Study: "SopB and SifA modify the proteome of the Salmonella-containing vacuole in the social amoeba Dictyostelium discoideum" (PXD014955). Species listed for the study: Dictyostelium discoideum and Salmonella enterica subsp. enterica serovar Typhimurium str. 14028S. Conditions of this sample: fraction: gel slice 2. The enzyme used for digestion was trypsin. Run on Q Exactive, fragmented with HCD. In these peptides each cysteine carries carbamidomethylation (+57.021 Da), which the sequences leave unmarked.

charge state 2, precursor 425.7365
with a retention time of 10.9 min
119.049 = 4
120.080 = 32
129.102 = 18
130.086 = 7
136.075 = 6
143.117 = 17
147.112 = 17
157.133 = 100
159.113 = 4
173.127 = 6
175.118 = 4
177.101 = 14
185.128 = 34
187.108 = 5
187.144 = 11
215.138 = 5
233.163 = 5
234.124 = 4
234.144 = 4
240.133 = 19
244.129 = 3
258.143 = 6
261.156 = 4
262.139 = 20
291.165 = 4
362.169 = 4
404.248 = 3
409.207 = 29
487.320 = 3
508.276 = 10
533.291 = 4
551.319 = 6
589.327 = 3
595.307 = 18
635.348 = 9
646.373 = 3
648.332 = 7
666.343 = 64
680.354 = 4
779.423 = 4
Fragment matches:
y1 +K	147.112
y2 +D	262.139
y3 +F	409.207
y4 +V	508.276
y5 +S	595.307
y6 +A	666.343
y7 +L	779.423
b2 +AL	185.128
b6	589.327
y1-H2O	129.102
y1-NH3	130.086
y2-H2O	244.129
y6-H2O	648.332
a2	157.133
SV-CO internal	159.113
SV internal	187.108
ASV-H2O internal	240.133
ASV internal	258.143
VFD internal	362.169
F immonium	120.080
Best match: ALASVFDK
Chance of being right: 0.99
Modified residues: none
Chemical formula: C39H63N9O12
Precursor mass error: -1.4 ppm
Intensity explained: 77%
Bond coverage: 7 of 7
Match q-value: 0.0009
Taxon: Dictyostelium discoideum
Order not shown by the fragments: none